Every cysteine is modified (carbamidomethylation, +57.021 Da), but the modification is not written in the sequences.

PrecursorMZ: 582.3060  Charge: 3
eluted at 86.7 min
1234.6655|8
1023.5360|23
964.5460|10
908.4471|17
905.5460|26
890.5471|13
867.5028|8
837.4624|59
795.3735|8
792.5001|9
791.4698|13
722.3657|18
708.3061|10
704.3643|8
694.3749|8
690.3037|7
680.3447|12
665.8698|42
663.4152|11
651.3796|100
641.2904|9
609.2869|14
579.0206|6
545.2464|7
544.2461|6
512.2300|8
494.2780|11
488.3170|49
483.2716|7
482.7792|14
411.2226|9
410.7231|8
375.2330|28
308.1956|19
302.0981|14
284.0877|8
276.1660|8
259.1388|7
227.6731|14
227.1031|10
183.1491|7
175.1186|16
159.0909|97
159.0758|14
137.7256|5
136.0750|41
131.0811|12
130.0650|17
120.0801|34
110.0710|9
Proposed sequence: EGDLPPLWWYIVTR
Estimated confidence: 99%
Modified residues: none
Formula: C85H121N19O21
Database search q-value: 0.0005
Protein: NADH dehydrogenase [ubiquinone] 1 beta subcomplex subunit 9 (NDUFB9, Q9Y6M9)
Residues: 160-173
Organism: Homo sapiens
Neutral mass: 1743.896 Da
Residues the ladder does not order: E1-D3
Peak assignments:
imm(Y)	136.0750
a2	159.0758
imm(W)	159.0909
y1	175.1186
y2-NH3	259.1388
y2	276.1660
b3-H2O	284.0877
b3	302.0981
internal LPP	308.1956
y3	375.2330
y6-NH3++	410.7231
y4	488.3170
internal PPLW	494.2780
b5	512.2300
b6	609.2869
y5	651.3796
y10++	665.8698
a7	694.3749
b7-H2O	704.3643
b7	722.3657
y6	837.4624
b8	908.4471
y7	1023.5360

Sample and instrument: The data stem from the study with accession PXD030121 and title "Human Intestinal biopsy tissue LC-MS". In terms of species, the sample is from Homo sapiens. The digest was prepared with trypsin. Fragmentation was carried out by HCD, with Orbitrap Exploris 480 as the instrument.